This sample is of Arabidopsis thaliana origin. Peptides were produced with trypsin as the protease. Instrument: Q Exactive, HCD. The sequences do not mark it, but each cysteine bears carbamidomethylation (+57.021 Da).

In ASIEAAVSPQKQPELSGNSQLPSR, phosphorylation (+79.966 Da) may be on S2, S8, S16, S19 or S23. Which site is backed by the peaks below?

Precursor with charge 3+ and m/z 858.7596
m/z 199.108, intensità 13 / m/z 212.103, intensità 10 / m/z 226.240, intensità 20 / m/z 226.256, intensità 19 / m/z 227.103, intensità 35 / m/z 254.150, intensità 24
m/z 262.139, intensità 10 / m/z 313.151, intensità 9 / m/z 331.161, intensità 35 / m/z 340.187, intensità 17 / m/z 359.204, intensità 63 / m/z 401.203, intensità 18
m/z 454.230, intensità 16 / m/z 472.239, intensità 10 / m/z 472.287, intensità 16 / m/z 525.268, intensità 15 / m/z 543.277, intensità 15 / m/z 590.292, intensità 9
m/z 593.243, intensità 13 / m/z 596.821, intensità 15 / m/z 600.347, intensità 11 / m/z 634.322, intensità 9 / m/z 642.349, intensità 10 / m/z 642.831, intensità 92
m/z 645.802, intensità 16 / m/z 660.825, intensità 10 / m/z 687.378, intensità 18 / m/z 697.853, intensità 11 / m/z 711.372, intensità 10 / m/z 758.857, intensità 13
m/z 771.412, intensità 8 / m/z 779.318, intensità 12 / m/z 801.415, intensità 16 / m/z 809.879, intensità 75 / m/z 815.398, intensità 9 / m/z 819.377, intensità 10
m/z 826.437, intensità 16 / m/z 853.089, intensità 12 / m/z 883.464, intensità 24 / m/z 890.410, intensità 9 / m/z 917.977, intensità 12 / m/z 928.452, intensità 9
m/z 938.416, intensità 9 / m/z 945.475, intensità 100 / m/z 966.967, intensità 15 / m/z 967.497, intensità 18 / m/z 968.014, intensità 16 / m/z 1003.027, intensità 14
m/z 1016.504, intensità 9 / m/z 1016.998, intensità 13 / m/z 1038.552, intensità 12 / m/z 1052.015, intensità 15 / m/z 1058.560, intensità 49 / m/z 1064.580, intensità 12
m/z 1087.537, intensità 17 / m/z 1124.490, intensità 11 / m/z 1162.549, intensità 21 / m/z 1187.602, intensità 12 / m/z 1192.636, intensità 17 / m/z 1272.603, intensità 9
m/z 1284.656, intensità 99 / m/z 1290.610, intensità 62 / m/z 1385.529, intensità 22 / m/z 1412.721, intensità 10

The modification lies on S8, hence ASIEAAVS(ph)PQKQPELSGNSQLPSR. The ion evidence from b4 at 401.203, y17^2 at 966.967 and y20^2 at 1087.537 matches a modified S8 and not a modification on S2. Placement on S8 fits y12^2 at 642.831, y9 at 945.475 and y12 at 1284.656; placement on S16 does not. Agreement with y12^2 at 642.831, y9 at 945.475 and y12 at 1284.656 is found for S8 but not for S19.

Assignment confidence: 99%
Assignments: internal PE-CO = 199.108, internal PE = 227.103, b3-H2O = 254.150, internal PEL = 340.187, y3 = 359.204, b4 = 401.203, b5-H2O = 454.230, b5 = 472.239, y4 = 472.287, b6-H2O = 525.268, b6 = 543.277, b12-H3PO4^2 = 596.821, y5 = 600.347, y12-NH3^2 = 634.322, b7 = 642.349, y12^2 = 642.831, b12^2 = 645.802, y6 = 687.378, y13-H2O^2 = 697.853, b8-H3PO4 = 711.372, b14^2 = 758.857, y7 = 801.415, b15^2 = 815.398, p-NH3^3 = 853.089, y16^2 = 883.464, y17-H3PO4^2 = 917.977, y9-NH3 = 928.452, y9 = 945.475, y17^2 = 966.967, y19-H3PO4^2 = 1003.027, y18^2 = 1016.504, y18^2 13C = 1016.998, y20-H3PO4^2 = 1038.552, y19^2 = 1052.015, y10 = 1058.560, b11-H3PO4 = 1064.580, y20^2 = 1087.537, b11 = 1162.549, y11 = 1187.602, b12-H3PO4 = 1192.636, b12-H2O = 1272.603, y12 = 1284.656, b12 = 1290.610, y13 = 1412.721